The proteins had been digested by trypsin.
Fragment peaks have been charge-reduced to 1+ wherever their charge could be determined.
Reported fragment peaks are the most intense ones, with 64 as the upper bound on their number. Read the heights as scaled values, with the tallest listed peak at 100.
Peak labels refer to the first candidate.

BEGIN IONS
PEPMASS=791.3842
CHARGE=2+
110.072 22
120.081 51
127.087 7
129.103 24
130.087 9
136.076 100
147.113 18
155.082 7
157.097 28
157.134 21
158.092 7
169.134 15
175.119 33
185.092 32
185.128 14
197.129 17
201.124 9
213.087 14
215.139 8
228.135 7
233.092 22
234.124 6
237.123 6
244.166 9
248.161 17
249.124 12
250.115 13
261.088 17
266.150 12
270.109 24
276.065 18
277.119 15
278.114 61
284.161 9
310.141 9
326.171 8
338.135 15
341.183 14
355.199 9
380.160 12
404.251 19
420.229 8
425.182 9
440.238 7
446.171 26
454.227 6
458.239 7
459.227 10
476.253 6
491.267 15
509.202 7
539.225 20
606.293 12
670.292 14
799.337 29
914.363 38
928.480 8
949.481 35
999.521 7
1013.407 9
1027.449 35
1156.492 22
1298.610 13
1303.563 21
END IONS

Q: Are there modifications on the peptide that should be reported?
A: Yes, the following: carbamidomethylation on C12.

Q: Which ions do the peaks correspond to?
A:
ion	m/z
y1 +K	147.113
y3 +C(+57.02)L	420.229
y4 +A	491.267
y5 +D	606.293
y8 +PFV	949.481
y11 +GYE	1298.610
b2 +SP	185.092
b3 +V	284.161
b4 +G	341.183
y1-H2O	129.103
y1-NH3	130.087
b3-H2O	266.150
a2	157.097
internal-VDAC(+57.02)	446.171
internal-PFVD	459.227
imm(F)	120.081
imm(Y)	136.076

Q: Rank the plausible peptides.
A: SPVGYEPFVDAC(+57.02)LK (99%)

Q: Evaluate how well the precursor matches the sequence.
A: Referenced to the computed m/z of 791.3845, the error is -0.4 ppm.

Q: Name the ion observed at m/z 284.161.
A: m/z 284.161, ion b3, the first 3 residues (SPV), charge 1+.

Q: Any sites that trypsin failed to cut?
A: Zero.

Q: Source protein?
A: Vacuolar protein sorting-associated protein 16 homolog (LOC118270078, A0A9R0F7I5, Spodoptera frugiperda), residues 741 to 754 (shared; other genes: 2).